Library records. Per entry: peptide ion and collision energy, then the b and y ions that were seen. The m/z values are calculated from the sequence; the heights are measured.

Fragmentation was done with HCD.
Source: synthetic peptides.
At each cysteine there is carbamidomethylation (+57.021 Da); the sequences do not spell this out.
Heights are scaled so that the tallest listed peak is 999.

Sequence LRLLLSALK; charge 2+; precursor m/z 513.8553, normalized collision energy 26
147.113	519	y1+
260.197	210	y2+
270.192	30	b2+
331.234	60	y3+
384.261	60	b7++
418.266	80	y4+
440.803	20	b8++
496.361	30	b4+
531.350	30	y5+
609.445	80	b5+
696.477	100	b6+
757.518	100	y7+
767.514	789	b7+
880.598	999	b8+

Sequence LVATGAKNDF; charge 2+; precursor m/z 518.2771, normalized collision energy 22
166.086	80	y1+
213.160	919	b2+
281.113	30	y2+
284.197	220	b3+
376.682	20	y7++
385.245	90	b4+
412.201	90	y8++
435.738	50	b9++
442.266	20	b5+
461.735	20	y9++
513.303	20	b6+
523.251	40	y4+
594.288	50	y5+
651.310	240	y6+
752.357	260	y7+
755.441	20	b8+
823.394	999	y8+
870.468	60	b9+
922.463	50	y9+

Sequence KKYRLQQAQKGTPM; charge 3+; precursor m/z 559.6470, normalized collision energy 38
129.102	500	b2++
150.058	20	y1+
247.111	999	y2+
257.197	20	b2+
348.159	30	y3+
409.256	20	b6++
473.285	30	b7++
508.804	60	b8++
533.275	10	y5+
572.833	100	b9++
576.362	20	b4+
636.880	40	b10++
665.391	80	b11++
710.872	50	y12++
715.915	100	b12++
774.919	70	y13++
817.504	40	b6+
945.563	20	b7+
1144.659	70	b9+

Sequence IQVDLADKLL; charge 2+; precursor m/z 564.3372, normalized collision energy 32
132.102	70	y1+
242.150	999	b2+
245.186	70	y2+
341.218	90	b3+
373.281	150	y3+
456.245	110	b4+
488.308	120	y4+
498.790	150	b9++
559.345	160	y5+
569.329	40	b5+
640.366	40	b6+
672.429	120	y6+
787.456	240	y7+
883.488	60	b8+
886.524	470	y8+
996.572	60	b9+
1014.583	60	y9+

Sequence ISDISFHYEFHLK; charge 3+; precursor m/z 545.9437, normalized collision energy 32
147.113	130	y1+
201.123	290	b2+
260.197	220	y2+
316.150	140	b3+
397.256	100	y3+
487.248	320	y7++
544.324	130	y4+
560.782	110	y8++
604.298	360	y9++
660.840	300	y10++
673.367	120	y5+
688.817	70	b11++
718.354	320	y11++
761.870	999	y12++
836.430	360	y6+
973.489	320	y7+
1120.557	110	y8+
1207.589	170	y9+

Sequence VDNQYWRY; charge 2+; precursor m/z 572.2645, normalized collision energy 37
182.081	470	y1+
215.103	300	b2+
329.146	120	b3+
338.182	400	y2+
344.166	30	y4++
524.262	999	y3+
687.325	799	y4+
815.383	290	y5+
929.426	599	y6+
1044.453	629	y7+

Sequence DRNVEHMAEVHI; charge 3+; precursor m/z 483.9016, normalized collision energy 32
132.102	120	y1+
269.161	340	y2+
272.135	20	b2+
307.648	10	b5++
350.178	20	y6++
368.229	100	y3+
376.178	549	b6++
386.178	60	b3+
418.708	110	y7++
441.698	220	b7++
477.217	280	b8++
485.247	130	b4+
497.272	40	y4+
541.738	999	b9++
568.309	180	y5+
591.272	280	b10++
614.289	619	b5+
659.802	40	b11++
699.349	130	y6+
751.348	190	b6+
836.408	40	y7+
882.389	30	b7+
1082.468	40	b9+
1181.537	60	b10+

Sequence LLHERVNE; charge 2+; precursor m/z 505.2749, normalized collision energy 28
148.060	50	y1+
227.175	130	b2+
262.103	60	y2+
364.234	150	b3+
392.191	999	y6++
431.748	60	b7++
448.733	80	y7++
493.277	30	b4+
517.273	90	y4+
646.315	330	y5+
783.374	340	y6+

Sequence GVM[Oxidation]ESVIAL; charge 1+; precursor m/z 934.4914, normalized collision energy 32
157.097	190	b2+
304.133	999	b3+
433.175	390	b4+
520.207	400	b5+
619.276	270	b6+
732.360	90	b7+
803.397	30	b8+